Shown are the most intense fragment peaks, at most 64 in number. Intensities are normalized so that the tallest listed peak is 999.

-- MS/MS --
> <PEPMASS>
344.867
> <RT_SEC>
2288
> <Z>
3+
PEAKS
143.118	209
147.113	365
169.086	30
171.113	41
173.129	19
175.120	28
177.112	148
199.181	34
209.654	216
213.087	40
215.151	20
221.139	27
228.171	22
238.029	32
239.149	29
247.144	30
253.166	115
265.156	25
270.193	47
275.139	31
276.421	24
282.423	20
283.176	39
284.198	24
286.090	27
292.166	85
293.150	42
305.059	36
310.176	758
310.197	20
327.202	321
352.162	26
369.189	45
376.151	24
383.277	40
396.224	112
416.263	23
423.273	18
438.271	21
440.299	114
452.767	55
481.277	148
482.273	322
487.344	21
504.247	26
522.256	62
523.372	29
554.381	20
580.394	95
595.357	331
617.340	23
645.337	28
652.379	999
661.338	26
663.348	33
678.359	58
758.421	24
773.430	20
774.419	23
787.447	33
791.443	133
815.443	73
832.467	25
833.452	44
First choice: AGLLRPDYK (confident, 99%)
Modified residues: none | Elemental formula: C47H77N13O13 | Matched intensity: 41% | Cleavages seen: 7 of 8 | Source protein: N-acetylmuramoyl-L-alanine amidase (Pglyrp2, Q8VCS0) | Position in protein: 490-498 | Organism: Mus musculus | Residues whose order the peaks leave open: P6-D7
Matched peaks:
147.113,y1
284.198,internal GLL
292.166,y2-H2O
293.150,y2-NH3
310.176,y2
369.189,internal RPD
376.151,internal PDY
383.277,internal LLR
396.224,y6^2
440.299,internal GLLR
452.767,y7^2
481.277,y8^2
482.273,internal LRPD
504.247,y4-H2O
522.256,y4
678.359,y5
773.430,y6-H2O
774.419,y6-NH3
791.443,y6

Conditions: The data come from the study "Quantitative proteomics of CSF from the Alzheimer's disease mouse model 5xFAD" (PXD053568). Source species: Mus musculus. 5 µL CSF digested with LysC/trypsin in ammonium bicarbonate with deoxycholate, reduced and alkylated, STAGE-tip C18 desalting; EASY-nLC 1000, 120 min gradient, Q Exactive HF, DDA and DIA; label-free quantification. The sample: material: cerebrospinal fluid. Enzymatic digestion was performed using trypsin. Acquired on Q Exactive HF with HCD.